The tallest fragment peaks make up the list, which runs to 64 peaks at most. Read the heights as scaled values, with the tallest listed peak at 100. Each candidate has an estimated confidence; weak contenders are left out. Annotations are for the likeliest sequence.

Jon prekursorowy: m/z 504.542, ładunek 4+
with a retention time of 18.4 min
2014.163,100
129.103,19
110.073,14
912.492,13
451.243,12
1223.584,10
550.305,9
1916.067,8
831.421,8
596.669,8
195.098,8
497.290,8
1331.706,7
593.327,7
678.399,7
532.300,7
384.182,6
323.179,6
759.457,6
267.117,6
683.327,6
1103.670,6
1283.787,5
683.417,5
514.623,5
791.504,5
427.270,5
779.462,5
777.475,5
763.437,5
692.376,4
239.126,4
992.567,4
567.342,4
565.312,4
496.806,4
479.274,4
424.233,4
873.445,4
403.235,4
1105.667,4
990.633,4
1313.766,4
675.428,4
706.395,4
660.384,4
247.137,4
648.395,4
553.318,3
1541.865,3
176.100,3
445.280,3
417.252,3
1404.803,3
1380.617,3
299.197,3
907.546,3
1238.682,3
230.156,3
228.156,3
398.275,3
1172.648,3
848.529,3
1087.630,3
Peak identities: {"384.182": "y(3) +HLD", "683.327": "y(6) +AVE", "912.492": "y(8) +TK", "1238.682": "y(12)", "596.669": "y(18)^3+", "1916.067": "y(19) +K", "479.274": "b(5)", "550.305": "b(6) +A", "678.399": "b(7) +K", "777.475": "b(8) +V", "1103.670": "b(12)", "532.300": "b(6)-H2O", "660.384": "b(7)-H2O", "759.457": "b(8)-H2O", "110.073": "Imm-H"}
Match: VKGHGAKVAAALTKAVEHLD, probability 90%
Modifications: none; Formula: C89H151N27O26; Intensity explained: 24%; Source protein: Hemoglobin subunit alpha (HBA, P01966); Order taken from the database: G3-G5, A9-L12, T13-K14, A15-E17, H18-D20

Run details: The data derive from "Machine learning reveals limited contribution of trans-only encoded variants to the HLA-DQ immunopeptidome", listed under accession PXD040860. The specimen is from Homo sapiens. Sample conditions: run type: fraction series; strain: IHW09043; material: HLA-homozygous B lymphoblastoid cells; medium: RPMI with 15% fetal bovine serum and sodium pyruvate; extract: HLA-DQ-bound peptides (SPVL3 antibody affinity eluate); fraction: RP-HPLC fraction 22. The experiment did not involve protease digestion of the sample. Instrument = TripleTOF 5600.